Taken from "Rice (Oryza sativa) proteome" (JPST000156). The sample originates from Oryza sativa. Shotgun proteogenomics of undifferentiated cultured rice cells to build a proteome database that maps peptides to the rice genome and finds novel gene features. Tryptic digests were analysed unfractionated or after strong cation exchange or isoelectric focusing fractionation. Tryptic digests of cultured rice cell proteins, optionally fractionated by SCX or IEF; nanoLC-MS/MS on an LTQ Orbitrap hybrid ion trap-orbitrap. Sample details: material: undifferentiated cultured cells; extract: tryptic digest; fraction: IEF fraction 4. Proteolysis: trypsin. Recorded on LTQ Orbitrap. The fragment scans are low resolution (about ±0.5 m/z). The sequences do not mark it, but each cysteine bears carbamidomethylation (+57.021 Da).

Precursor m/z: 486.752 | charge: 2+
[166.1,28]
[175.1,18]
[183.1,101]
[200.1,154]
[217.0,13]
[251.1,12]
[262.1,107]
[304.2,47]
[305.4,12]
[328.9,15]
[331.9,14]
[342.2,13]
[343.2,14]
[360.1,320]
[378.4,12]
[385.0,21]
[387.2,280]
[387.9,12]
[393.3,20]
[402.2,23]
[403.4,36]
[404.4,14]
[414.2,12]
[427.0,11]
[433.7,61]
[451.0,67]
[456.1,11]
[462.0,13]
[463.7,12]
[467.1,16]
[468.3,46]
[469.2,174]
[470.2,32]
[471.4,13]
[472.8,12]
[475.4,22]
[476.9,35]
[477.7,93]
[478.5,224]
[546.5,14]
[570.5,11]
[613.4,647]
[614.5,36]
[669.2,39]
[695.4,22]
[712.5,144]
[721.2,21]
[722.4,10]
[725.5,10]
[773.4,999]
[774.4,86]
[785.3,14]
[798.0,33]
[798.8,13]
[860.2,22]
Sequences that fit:
1. AQCPLVER 50%
2. AQCPIVER 50%
The sequence fits with Ile and with Leu.
Fragment ions, assuming the first: b_2-NH3 (183.1); b_2 (200.1); y_2 (304.2); b_3 (360.1); y_6²⁺ (387.2); y_3 (403.4); p-H2O²⁺ (477.7); p-NH3²⁺ (478.5); y_5 (613.4); y_5 iso1 (614.5); b_6 (669.2); y_6 (773.4); y_6 iso1 (774.4)